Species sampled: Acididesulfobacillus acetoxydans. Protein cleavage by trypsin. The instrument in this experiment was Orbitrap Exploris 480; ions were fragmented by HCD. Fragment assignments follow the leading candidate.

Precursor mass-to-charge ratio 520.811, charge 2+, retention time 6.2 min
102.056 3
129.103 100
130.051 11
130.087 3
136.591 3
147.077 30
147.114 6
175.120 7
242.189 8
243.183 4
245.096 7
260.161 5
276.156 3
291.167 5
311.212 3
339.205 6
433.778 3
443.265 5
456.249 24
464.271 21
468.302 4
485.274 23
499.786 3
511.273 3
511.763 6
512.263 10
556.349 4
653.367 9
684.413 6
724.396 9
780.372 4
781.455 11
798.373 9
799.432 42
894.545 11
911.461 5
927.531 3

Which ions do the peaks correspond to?
  147.077 y1 +Q
  260.161 y2 +I
  485.274 y5 +PAG
  684.413 y7 +AK
  799.432 y8 +D
  927.531 y9 +K
  464.271 y9²⁺
  242.189 b2 +LK
  556.349 b5 +DAK
  781.455 b8 +PAG
  894.545 b9 +I
  130.051 y1-NH3
  339.205 b3-H2O
  443.265 int. KDAK

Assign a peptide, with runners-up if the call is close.
LKDAKPAGIQ
Certainty: 0.99

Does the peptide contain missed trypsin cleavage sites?
1, C-terminal to K2.

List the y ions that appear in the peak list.
y1, y2, y5, y7, y8 and y9.

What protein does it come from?
Major facilitator superfamily transporter (DEACI_0284, A0A8S0W1P3), residues 408 to 417.

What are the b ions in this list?
b2, b5, b8 and b9.